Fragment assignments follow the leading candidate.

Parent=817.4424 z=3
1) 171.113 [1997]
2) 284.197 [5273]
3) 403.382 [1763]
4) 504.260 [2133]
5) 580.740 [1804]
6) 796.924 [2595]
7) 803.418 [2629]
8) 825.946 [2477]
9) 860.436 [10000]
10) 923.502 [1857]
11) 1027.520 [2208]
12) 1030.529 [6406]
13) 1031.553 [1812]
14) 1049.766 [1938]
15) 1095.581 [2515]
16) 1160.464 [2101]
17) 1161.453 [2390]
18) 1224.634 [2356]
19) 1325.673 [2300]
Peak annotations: b2 = 171.113; b3 = 284.197; y16^2 = 796.924; y9 = 923.502; y21^2 = 1027.520; y11 = 1095.581; y12 = 1224.634; y13 = 1325.673
Putative peptide: VALLFGAEGPGLTETALAAADHAVR (90%)
Modifications: none | Calculated monoisotopic mass: 2449.2965 Da | Precursor mass error: +3.6 ppm | Backbone bonds with an ion: 8 of 24 | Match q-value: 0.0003 | Source protein: tRNA/rRNA methyltransferase (RAM_43495, A0A9R0P6R1) | Position in protein: 217-241 | Stretches of unproven order: V1-A2, F5-G9, P10-L12, T15-A16, L17-R25

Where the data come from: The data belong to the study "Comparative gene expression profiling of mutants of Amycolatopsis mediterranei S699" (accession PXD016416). Source species: Amycolatopsis mediterranei S699. Proteome profiling compares wild type Amycolatopsis mediterranei S699 with the mutant DCO#34, which produces 24-desmethylrifamycin B, at 42 h and 96 h of growth to study how rifamycin and its analog are made. A strain that does not produce the analog serves as negative control. Experimental condition: material: cells. The protease here was trypsin. The instrument used was Q Exactive.